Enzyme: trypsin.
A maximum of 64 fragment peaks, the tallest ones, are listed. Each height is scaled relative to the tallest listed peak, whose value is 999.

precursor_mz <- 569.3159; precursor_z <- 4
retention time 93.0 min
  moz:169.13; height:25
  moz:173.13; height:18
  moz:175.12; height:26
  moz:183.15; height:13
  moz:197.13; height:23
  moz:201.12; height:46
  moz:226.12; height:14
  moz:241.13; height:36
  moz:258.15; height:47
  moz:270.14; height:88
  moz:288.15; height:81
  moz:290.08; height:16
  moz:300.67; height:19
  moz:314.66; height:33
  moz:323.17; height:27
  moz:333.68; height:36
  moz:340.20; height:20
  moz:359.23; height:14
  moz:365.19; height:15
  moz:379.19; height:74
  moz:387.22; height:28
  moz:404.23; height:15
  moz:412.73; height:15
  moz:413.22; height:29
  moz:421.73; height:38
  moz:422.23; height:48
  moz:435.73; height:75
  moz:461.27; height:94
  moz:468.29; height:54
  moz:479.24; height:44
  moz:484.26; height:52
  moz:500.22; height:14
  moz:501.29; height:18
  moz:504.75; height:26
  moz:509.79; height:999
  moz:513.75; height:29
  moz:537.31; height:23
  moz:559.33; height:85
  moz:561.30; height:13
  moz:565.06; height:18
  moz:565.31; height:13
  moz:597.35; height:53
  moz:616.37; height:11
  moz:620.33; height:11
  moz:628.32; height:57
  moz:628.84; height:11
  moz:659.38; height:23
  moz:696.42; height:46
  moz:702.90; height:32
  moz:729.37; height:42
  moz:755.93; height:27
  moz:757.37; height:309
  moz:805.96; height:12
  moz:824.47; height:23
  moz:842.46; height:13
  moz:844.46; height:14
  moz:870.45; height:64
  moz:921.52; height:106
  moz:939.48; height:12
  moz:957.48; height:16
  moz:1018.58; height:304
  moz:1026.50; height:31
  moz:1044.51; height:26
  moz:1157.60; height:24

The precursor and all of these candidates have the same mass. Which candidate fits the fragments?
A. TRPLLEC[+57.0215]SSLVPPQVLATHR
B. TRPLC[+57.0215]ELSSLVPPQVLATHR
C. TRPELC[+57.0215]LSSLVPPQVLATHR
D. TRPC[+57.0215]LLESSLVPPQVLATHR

TRPLC[+57.0215]ELSSLVPPQVLATHR (B). How many b and y ions match? 24 for A, 27 for B, 25 for C and 25 for D.

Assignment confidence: 99%
Fragment annotation: 509.79 = y9++; 757.37 = b6+; 1018.58 = y9+; 921.52 = y8+; 461.27 = y8++; 270.14 = internal LSS-H2O; 559.33 = y10++; 288.15 = internal LSS; 435.73 = b7++; 379.19 = b6++; 870.45 = b7+; 628.32 = b5+; 468.29 = b4+; 597.35 = y5+; 484.26 = y4+; 258.15 = b2+; 696.42 = y6+; 201.12 = internal LS; 479.24 = b8++; 729.37 = a6+; 241.13 = b2-NH3+; 314.66 = b5++; 702.90 = y13++; 1026.50 = b9-H2O+; 513.75 = b9-H2O++; 413.22 = y3+; 387.22 = internal SSLV; 323.17 = internal PPQ; 1044.51 = b9+; 175.12 = y1+; 169.13 = internal VP-CO; 1157.60 = b10+; 659.38 = y12++; 197.13 = internal VP; 824.47 = y7+; 340.20 = y9+++; 173.13 = internal LS-CO; 957.48 = b8+; 290.08 = internal C[+57.0215]E; 404.23 = y7-NH3++; 226.12 = internal PQ; 842.46 = a7+; 939.48 = b8-H2O+; 628.84 = b11++